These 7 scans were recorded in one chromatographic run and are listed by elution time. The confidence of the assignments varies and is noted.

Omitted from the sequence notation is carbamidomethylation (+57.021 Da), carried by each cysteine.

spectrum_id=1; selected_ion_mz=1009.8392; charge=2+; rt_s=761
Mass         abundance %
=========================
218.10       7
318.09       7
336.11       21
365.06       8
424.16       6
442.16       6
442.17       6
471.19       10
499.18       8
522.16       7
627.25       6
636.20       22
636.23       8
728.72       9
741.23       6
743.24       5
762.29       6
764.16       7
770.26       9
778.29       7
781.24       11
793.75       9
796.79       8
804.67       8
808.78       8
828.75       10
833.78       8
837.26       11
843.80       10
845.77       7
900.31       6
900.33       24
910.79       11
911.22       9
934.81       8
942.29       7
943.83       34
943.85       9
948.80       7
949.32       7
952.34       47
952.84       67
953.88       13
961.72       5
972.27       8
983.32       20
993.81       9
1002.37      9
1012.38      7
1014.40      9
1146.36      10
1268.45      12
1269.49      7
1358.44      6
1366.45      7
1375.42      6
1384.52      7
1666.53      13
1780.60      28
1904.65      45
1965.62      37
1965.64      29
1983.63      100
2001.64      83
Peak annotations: -
Candidate: unassigned
Precursor neutral mass: 2017.664 Da

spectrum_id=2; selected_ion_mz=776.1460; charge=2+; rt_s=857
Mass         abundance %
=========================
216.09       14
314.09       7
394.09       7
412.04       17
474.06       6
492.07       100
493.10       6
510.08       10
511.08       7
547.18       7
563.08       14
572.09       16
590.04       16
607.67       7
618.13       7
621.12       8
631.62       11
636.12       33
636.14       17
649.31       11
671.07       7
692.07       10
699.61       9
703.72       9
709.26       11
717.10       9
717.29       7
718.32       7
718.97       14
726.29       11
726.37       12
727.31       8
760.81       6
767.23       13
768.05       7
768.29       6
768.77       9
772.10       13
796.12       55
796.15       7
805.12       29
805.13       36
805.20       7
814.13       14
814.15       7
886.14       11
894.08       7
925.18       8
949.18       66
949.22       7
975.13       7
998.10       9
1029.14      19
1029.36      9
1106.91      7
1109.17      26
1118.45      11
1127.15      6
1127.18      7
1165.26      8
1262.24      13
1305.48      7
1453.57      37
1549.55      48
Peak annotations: -
Candidate: unidentified
Precursor neutral mass: 1550.277 Da

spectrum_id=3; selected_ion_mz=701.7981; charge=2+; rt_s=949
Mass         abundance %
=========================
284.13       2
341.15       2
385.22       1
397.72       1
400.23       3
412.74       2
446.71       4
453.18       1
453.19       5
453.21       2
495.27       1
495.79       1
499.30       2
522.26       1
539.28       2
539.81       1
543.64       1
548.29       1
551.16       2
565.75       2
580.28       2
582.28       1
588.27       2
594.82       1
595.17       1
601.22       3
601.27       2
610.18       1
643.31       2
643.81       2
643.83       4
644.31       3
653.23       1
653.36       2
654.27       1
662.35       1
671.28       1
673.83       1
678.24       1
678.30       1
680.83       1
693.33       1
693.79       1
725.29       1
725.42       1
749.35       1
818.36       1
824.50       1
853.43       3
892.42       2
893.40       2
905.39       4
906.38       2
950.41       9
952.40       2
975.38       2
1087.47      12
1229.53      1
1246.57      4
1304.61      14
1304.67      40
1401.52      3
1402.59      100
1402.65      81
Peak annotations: [(654.27, "y6"), (725.29, "y7"), (893.40, "y9"), (678.30, "b6"), (749.35, "b7"), (818.36, "b8-98"), (565.75, "b12-98^2")]
Candidate: T[Phospho]ARTAPAS[Phospho]GSAPR, probability 15% / TART[Phospho]APAS[Phospho]GSAPR, probability 10% / T[Phospho]ARTAPASGS[Phospho]APR, probability 10% / TART[Phospho]APASGS[Phospho]APR, probability 10%
Precursor neutral mass: 1401.582 Da

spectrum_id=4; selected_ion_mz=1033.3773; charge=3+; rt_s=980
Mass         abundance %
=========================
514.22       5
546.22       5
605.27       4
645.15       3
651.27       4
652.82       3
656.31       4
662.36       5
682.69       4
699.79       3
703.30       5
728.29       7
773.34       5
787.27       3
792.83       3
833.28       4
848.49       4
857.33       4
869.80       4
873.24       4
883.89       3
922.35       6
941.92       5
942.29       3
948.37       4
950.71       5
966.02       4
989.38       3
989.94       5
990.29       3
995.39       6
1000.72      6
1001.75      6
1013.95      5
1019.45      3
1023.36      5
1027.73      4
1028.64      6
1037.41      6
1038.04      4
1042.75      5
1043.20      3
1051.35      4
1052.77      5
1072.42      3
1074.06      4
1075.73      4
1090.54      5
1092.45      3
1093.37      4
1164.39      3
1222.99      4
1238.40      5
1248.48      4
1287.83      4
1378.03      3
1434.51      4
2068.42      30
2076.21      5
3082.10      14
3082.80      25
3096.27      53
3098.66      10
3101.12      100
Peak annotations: [(773.34, "y7"), (546.22, "y10^2"), (699.79, "y13^2"), (728.29, "y14^2"), (857.33, "y16^2"), (1072.42, "y20^2"), (966.02, "y27^3"), (1238.40, "b12-18"), (1000.72, "precursor-98^3")]
Candidate: DSGNNS[Phospho]GDQATEEEEGGYSCGTAESHDSK, probability 40% / DS[Phospho]GNNSGDQATEEEEGGYSCGTAESHDSK, probability 15%
Precursor neutral mass: 3097.110 Da

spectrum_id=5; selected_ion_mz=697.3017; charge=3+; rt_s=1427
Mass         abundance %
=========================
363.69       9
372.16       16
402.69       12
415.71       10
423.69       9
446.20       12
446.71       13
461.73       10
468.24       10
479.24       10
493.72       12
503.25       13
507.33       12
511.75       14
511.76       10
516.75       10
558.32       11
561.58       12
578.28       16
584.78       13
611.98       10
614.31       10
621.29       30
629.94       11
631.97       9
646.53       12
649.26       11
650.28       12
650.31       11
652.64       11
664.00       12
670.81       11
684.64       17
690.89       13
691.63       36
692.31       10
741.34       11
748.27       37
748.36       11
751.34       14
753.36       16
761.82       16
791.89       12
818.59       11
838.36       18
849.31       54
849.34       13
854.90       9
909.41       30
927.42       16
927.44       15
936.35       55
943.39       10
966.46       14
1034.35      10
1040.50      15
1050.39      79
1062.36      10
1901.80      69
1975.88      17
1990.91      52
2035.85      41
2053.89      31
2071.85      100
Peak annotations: [(748.27, "y6"), (849.31, "y7"), (936.35, "y8"), (1050.39, "y9"), (1901.80, "y18"), (753.36, "b8"), (927.42, "b10"), (1040.50, "b11"), (621.29, "b13^2"), (650.28, "y6-98"), (751.34, "y7-98"), (838.36, "y8-98"), (909.41, "b10-18"), (511.75, "b11-18^2"), (691.63, "precursor-17^3")]
Candidate: STPSHGSVSSLNSTGS[Phospho]LS[Phospho]PK, probability 90%
Source protein: Epidermal growth factor receptor substrate 15-like 1 (EPS15L1, Q9UBC2); Protein positions: 238-257; Precursor neutral mass: 2088.883 Da

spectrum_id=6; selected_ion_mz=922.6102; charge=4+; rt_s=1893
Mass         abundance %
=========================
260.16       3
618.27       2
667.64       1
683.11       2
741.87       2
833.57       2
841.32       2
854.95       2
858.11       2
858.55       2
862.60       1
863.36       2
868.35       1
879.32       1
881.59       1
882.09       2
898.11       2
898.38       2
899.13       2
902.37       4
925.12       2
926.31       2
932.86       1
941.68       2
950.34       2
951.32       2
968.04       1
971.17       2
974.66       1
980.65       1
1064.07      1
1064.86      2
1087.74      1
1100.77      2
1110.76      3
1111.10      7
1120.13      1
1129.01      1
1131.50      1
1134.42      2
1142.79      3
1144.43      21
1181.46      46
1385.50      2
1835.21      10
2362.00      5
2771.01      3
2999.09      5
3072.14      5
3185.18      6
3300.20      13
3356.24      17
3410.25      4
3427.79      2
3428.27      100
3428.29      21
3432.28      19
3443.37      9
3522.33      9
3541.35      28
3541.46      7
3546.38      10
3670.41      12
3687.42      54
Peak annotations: [(260.16, "y2"), (618.27, "y6"), (868.35, "b15^2"), (932.86, "b16^2"), (863.36, "b22^3"), (2999.09, "b25"), (3185.18, "b27"), (3300.20, "b28"), (3428.27, "b30"), (3541.35, "b31"), (1144.43, "y20-98^2"), (2362.00, "b21-98"), (3410.25, "b30-18"), (3443.37, "b31-98"), (898.11, "precursor-98^4"), (3687.42, "precursor")]
Candidate: TRDDGDEEGLLTHS[Phospho]EEELEHSQDT[Phospho]DADDGALQ, probability 25% / T[Phospho]RDDGDEEGLLTHSEEELEHSQDT[Phospho]DADDGALQ, probability 20% / TRDDGDEEGLLTHS[Phospho]EEELEHS[Phospho]QDTDADDGALQ, probability 15% / T[Phospho]RDDGDEEGLLTHSEEELEHS[Phospho]QDTDADDGALQ, probability 15%
Precursor neutral mass: 3686.412 Da

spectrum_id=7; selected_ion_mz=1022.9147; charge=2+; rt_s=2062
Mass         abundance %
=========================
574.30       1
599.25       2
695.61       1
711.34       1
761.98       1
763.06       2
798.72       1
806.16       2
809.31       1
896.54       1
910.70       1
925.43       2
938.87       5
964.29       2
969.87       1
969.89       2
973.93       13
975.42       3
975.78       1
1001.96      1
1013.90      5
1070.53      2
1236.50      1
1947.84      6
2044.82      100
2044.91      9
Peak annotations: [(574.30, "y4"), (1236.50, "y9"), (938.87, "y15^2"), (809.31, "b8"), (711.34, "b8-98"), (973.93, "precursor-98^2"), (1013.90, "precursor-18^2"), (2044.82, "precursor")]
Candidate: APS[Phospho]DTGSLS[Phospho]PPWDQDRR, probability 40% / APSDTGS[Phospho]LS[Phospho]PPWDQDRR, probability 10% / APSDT[Phospho]GSLS[Phospho]PPWDQDRR, probability 10%
Precursor neutral mass: 2043.815 Da

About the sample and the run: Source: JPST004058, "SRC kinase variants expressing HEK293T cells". The sample originates from Homo sapiens. Sample conditions: strain: HEK293T; material: cell lysate; extract: TiO2 phosphopeptide enrichment. Proteins were cut into peptides with trypsin.